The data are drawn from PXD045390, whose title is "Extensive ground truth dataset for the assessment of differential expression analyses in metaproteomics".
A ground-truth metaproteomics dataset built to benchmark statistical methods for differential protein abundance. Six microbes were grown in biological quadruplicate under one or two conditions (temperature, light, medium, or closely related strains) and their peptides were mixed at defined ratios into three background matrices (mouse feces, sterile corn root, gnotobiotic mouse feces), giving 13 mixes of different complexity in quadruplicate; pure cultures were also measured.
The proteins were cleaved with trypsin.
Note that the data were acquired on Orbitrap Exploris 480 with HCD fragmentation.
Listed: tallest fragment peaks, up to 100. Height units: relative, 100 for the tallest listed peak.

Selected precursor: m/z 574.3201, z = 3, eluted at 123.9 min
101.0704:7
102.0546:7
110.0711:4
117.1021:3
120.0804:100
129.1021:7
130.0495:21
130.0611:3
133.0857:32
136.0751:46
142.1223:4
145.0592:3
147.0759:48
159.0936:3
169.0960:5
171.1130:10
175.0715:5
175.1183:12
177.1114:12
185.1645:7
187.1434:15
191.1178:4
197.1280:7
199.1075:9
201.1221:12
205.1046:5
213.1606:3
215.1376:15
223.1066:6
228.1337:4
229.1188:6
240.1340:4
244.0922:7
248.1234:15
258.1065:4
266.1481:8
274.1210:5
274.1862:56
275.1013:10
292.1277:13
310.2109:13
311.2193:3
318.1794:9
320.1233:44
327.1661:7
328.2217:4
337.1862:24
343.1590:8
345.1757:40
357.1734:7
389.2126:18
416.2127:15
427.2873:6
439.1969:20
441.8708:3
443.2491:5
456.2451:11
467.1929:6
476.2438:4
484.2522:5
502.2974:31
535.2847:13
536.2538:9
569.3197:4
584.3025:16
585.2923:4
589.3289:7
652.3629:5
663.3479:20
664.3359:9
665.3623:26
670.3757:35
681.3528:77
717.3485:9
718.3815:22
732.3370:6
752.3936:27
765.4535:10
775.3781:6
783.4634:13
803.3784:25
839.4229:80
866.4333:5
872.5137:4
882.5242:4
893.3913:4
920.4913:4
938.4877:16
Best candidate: LTLVQDLVSSYIDVR - secure
Theoretical neutral mass: 1719.9407 Da
Share of listed intensity explained: 37%
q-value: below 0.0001
Observed mass: 1719.938 Da
Order taken from the database: L1-T2, Q5-D6
Interpreted peaks: 101.07 is Imm-Q, 136.08 is Imm-Y, 175.12 is y1, 187.14 is a2, 197.13 is b2-18, 215.14 is b2, 274.19 is y2, 310.21 is b3-18, 328.22 is b3, 343.16 is int VQD, 357.17 is int QDL, 389.21 is y3, 427.29 is b4, 456.25 is int LVQD, 502.30 is y4, 652.36 is b6-18, 665.36 is y5, 670.38 is b6, 752.39 is y6, 765.45 is b7-18, 783.46 is b7, 839.42 is y7, 882.52 is b8, 920.49 is y8-18, 938.49 is y8